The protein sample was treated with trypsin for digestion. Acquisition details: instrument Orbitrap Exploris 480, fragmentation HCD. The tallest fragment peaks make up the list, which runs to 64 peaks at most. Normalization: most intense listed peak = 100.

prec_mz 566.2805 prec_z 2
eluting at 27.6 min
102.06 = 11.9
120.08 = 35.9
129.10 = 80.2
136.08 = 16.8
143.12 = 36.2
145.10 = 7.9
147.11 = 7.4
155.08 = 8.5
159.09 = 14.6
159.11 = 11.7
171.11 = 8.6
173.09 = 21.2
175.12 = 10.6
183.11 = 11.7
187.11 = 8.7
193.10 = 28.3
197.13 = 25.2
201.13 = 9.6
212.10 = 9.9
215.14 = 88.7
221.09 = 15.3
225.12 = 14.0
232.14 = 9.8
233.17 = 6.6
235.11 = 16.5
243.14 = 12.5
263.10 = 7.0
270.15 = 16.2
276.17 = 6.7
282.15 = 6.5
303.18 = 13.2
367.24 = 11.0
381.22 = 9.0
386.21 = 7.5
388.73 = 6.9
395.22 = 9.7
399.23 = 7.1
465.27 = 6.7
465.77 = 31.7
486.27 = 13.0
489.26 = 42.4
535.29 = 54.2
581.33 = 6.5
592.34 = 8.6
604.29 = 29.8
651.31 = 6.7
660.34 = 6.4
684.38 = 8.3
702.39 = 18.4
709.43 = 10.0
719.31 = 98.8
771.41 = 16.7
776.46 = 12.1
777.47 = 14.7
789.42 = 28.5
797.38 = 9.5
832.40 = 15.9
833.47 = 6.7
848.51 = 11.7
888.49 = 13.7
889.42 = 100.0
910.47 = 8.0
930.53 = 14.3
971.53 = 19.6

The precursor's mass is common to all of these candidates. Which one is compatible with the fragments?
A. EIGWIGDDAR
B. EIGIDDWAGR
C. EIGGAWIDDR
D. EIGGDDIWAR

(B)
b and y ions that find a matching peak: 4 for A, 9 for B, 4 for C and 5 for D.

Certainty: 0.99
Explained peaks:
- a1, 102.06
- imm. W, 159.09
- y1, 175.12
- a2, 215.14
- b2-H2O, 225.12
- y2, 232.14
- b2, 243.14
- b3-H2O, 282.15
- y3, 303.18
- int. IGID, 399.23
- y4, 489.26
- y5, 604.29
- y6, 719.31
- y7, 832.40
- y8, 889.42
Likely interfering peptide: GYLFDPGYAK (2+), giving y1 147.11, b2 221.09, y3 381.22, y5 535.29, y7 797.38, y8 910.47